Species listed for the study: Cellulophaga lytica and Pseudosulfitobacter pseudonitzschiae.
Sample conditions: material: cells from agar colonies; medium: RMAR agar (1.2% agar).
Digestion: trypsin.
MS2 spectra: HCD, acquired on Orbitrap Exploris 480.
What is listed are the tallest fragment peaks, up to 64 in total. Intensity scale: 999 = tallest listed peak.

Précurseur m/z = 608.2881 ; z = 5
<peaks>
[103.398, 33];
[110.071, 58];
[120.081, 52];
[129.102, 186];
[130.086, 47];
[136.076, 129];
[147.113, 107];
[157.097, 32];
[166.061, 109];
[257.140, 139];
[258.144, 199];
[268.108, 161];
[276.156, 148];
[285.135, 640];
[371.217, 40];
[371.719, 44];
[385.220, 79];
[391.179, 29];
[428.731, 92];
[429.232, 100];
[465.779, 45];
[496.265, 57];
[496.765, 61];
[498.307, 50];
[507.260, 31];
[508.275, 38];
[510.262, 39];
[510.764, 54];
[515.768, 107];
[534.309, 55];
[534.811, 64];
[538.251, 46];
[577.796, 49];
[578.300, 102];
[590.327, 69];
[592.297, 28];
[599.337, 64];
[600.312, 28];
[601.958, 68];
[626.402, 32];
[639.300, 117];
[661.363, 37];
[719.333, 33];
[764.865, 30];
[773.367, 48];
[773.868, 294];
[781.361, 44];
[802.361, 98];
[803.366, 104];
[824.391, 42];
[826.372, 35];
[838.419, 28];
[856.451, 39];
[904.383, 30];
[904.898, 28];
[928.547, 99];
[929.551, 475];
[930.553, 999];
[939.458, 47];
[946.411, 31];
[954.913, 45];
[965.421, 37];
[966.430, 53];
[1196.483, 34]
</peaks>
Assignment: VGADSPENRFHYVDFDGTPGNTAGGNKSK
Probability correct: 60%
Could also be: other [40%]
Observed mass: 3036.404 Da
What each peak is:
mz,ion
129.10,a2
136.08,Imm-Y
515.77,y11^2
147.11,y1
590.33,y6
110.07,Imm-H
120.08,Imm-F
130.09,y1-NH3
824.39,y17-NH3^2
661.36,y7
157.10,b2
507.26,y11-NH3^2